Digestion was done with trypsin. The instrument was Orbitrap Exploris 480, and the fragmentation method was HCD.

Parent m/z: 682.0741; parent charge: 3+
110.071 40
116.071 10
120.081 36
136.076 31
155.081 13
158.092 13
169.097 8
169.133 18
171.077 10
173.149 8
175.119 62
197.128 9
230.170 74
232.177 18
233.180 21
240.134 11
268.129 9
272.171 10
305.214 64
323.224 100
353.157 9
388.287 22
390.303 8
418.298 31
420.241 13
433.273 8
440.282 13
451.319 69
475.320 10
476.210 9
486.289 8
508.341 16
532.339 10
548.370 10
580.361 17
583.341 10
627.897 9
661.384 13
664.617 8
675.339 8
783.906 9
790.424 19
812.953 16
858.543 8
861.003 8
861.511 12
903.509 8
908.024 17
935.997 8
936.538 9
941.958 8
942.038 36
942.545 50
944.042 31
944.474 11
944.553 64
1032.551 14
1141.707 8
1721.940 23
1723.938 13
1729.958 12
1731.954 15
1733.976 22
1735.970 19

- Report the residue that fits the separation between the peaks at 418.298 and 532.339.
  The match is asparagine (N): gap 114.041, residue mass 114.043.

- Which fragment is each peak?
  {"y1+": 451.319, "cleaved tag": 305.214, "b1+": 418.298, "b4+": 790.424, "y2+": 580.361, "b6+": 1032.551, "b3+": 661.384, "b2+": 532.339, "y5++": 627.897, "a1+": 390.303, "b5+": 903.509, "y4+": 1141.707}

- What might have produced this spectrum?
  {"(+304.21)-LNEELEK(+304.21)EK(+304.21)": 0.99}

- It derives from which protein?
  Rho GTPase-activating protein 25 (ARHGAP25, P42331), residues 592 to 600.

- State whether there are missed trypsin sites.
  Missed cleavages: 1; C-terminal to K7.

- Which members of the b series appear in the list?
  b1, b2, b3, b4, b5 and b6.